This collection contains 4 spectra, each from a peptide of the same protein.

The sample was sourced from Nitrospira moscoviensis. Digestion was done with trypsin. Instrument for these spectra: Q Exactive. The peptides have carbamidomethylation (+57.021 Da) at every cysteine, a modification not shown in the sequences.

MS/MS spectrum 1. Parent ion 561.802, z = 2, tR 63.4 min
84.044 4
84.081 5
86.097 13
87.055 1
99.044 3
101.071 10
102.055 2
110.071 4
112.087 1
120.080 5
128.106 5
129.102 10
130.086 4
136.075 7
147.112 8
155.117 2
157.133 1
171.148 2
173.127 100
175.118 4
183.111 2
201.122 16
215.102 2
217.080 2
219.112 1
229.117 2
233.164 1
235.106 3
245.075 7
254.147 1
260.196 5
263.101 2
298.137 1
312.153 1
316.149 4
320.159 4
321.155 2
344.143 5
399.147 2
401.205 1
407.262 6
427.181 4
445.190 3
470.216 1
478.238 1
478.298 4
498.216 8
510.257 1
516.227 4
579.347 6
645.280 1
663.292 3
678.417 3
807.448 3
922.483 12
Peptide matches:
1. TVDEVTAFLK	99%
Ion assignments:
84.044 4 imm. E-18
84.081 5 imm. K-17
86.097 13 imm. L/I
87.055 1 ?
99.044 3 ?
101.071 10 ?
102.055 2 imm. E
110.071 4 ?
112.087 1 ?
120.080 5 imm. F
128.106 5 ?
129.102 10 y(1)-18
130.086 4 y(1)-17
136.075 7 ?
147.112 8 y(1)
155.117 2 ?
157.133 1 ?
171.148 2 ?
173.127 100 a(2)
175.118 4 ?
183.111 2 b(2)-18
201.122 16 b(2)
215.102 2 int. VD
217.080 2 int. DE-28
219.112 1 int. AF
229.117 2 int. EV
233.164 1 ?
235.106 3 ?
245.075 7 int. DE
254.147 1 ?
260.196 5 y(2)
263.101 2 ?
298.137 1 b(3)-18
312.153 1 ?
316.149 4 b(3)
320.159 4 int. TAF
321.155 2 ?
344.143 5 int. VDE
399.147 2 ?
401.205 1 ?
407.262 6 y(3)
427.181 4 b(4)-18
445.190 3 b(4)
470.216 1 ?
478.238 1 ?
478.298 4 y(4)
498.216 8 ?
510.257 1 ?
516.227 4 ?
579.347 6 y(5)
645.280 1 ?
663.292 3 ?
678.417 3 y(6)
807.448 3 y(7)
922.483 12 y(8)

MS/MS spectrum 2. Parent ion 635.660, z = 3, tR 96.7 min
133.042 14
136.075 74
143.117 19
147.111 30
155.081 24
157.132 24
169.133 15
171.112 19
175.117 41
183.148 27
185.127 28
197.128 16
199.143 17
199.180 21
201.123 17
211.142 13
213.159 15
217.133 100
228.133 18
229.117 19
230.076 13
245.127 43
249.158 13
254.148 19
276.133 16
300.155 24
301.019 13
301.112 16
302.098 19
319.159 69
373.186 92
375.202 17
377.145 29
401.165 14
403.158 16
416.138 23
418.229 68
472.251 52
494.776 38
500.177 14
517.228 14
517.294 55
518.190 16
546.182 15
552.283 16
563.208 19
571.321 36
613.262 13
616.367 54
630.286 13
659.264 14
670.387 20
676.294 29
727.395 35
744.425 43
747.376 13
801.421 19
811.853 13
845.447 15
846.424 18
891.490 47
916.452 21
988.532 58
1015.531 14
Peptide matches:
1. FNDADLIGAPFQVVVGDK	99%
Ion assignments:
133.042 14 ?
136.075 74 ?
143.117 19 ?
147.111 30 y(1)
155.081 24 ?
157.132 24 ?
169.133 15 ?
171.112 19 ?
175.117 41 ?
183.148 27 ?
185.127 28 ?
197.128 16 ?
199.143 17 ?
199.180 21 ?
201.123 17 ?
211.142 13 ?
213.159 15 ?
217.133 100 ?
228.133 18 ?
229.117 19 ?
230.076 13 ?
245.127 43 ?
249.158 13 ?
254.148 19 ?
276.133 16 ?
300.155 24 int. ADL
301.019 13 ?
301.112 16 int. NDA
302.098 19 int. DAD
319.159 69 y(3)
373.186 92 int. PFQ
375.202 17 int. FQV
377.145 29 b(3)
401.165 14 ?
403.158 16 ?
416.138 23 int. NDAD
418.229 68 y(4)
472.251 52 int. PFQV
494.776 38 y(9)^2
500.177 14 ?
517.228 14 ?
517.294 55 y(5)
518.190 16 ?
546.182 15 b(5)-17
552.283 16 ?
563.208 19 b(5)
571.321 36 int. PFQVV
613.262 13 ?
616.367 54 y(6)
630.286 13 ?
659.264 14 b(6)-17
670.387 20 int. PFQVVV
676.294 29 b(6)
727.395 35 y(7)-17
744.425 43 y(7)
747.376 13 ?
801.421 19 ?
811.853 13 ?
845.447 15 ?
846.424 18 ?
891.490 47 y(8)
916.452 21 ?
988.532 58 y(9)
1015.531 14 ?

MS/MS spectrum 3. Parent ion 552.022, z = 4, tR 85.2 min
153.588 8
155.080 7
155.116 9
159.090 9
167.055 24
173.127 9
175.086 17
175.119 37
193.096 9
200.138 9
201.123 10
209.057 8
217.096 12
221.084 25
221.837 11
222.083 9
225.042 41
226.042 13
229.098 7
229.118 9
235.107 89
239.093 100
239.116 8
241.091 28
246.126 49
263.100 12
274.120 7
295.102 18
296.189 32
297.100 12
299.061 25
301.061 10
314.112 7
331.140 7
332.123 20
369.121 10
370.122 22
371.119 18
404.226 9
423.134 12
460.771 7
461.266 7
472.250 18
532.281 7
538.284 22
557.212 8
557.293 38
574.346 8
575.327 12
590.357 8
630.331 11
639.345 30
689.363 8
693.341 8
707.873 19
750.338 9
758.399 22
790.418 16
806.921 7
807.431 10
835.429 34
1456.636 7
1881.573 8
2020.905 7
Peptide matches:
1. DFCLGPTHEEVITDLFRR	99%
Ion assignments:
153.588 8 ?
155.080 7 int. GP
155.116 9 ?
159.090 9 ?
167.055 24 ?
173.127 9 ?
175.086 17 ?
175.119 37 y(1)
193.096 9 ?
200.138 9 ?
201.123 10 int. EV-28
209.057 8 ?
217.096 12 ?
221.084 25 ?
221.837 11 ?
222.083 9 ?
225.042 41 ?
226.042 13 ?
229.098 7 ?
229.118 9 int. EV
235.107 89 a(2)
239.093 100 ?
239.116 8 ?
241.091 28 ?
246.126 49 int. CL-28
263.100 12 b(2)
274.120 7 int. CL
295.102 18 ?
296.189 32 y(4)^2
297.100 12 ?
299.061 25 ?
301.061 10 ?
314.112 7 ?
331.140 7 int. CLG
332.123 20 ?
369.121 10 ?
370.122 22 ?
371.119 18 ?
404.226 9 y(6)^2
423.134 12 b(3)
460.771 7 y(7)^2
461.266 7 y(3)-17
472.250 18 y(11)^3
532.281 7 ?
538.284 22 y(13)^3
557.212 8 ?
557.293 38 y(14)^3
574.346 8 y(4)-17
575.327 12 ?
590.357 8 ?
630.331 11 y(10)-18^2
639.345 30 y(10)^2
689.363 8 y(5)-17
693.341 8 ?
707.873 19 y(11)^2
750.338 9 b(13)^2
758.399 22 y(12)^2
790.418 16 y(6)-17
806.921 7 y(13)^2
807.431 10 ?
835.429 34 y(14)^2
1456.636 7 ?
1881.573 8 ?
2020.905 7 ?

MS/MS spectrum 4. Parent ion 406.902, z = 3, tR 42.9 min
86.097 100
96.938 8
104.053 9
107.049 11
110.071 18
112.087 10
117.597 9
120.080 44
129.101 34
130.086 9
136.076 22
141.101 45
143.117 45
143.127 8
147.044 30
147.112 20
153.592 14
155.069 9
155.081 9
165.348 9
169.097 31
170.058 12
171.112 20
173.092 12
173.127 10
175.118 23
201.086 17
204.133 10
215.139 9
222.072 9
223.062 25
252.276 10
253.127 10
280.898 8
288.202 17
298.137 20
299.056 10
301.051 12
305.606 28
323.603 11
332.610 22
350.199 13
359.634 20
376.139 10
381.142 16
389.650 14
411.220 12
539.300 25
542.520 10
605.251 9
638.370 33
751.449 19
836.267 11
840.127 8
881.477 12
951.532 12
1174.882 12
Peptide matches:
1. VAPAEIVNHLR	99%
Ion assignments:
86.097 100 imm. L/I
96.938 8 ?
104.053 9 ?
107.049 11 ?
110.071 18 imm. H
112.087 10 imm. R-17
117.597 9 ?
120.080 44 ?
129.101 34 ?
130.086 9 ?
136.076 22 ?
141.101 45 ?
143.117 45 a(2)
143.127 8 ?
147.044 30 ?
147.112 20 ?
153.592 14 ?
155.069 9 ?
155.081 9 ?
165.348 9 ?
169.097 31 ?
170.058 12 ?
171.112 20 b(2)
173.092 12 ?
173.127 10 ?
175.118 23 y(1)
201.086 17 ?
204.133 10 ?
215.139 9 ?
222.072 9 ?
223.062 25 ?
252.276 10 ?
253.127 10 ?
280.898 8 ?
288.202 17 y(2)
298.137 20 int. PAE
299.056 10 ?
301.051 12 ?
305.606 28 ?
323.603 11 ?
332.610 22 ?
350.199 13 y(9)^3
359.634 20 ?
376.139 10 ?
381.142 16 ?
389.650 14 ?
411.220 12 int. PAEI
539.300 25 y(4)
542.520 10 ?
605.251 9 ?
638.370 33 y(5)
751.449 19 y(6)
836.267 11 ?
840.127 8 ?
881.477 12 ?
951.532 12 y(8)
1174.882 12 ?

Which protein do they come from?
Proline--tRNA ligase (proS, A0A0K2GAC6).

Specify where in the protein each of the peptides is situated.
DFCLGPTHEEVITDLFRR (103-120), TVDEVTAFLK (262-271), FNDADLIGAPFQVVVGDK (513-530), VAPAEIVNHLR (550-560).

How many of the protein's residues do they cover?
The peptides include 57 of the 567 residues of the protein (10%).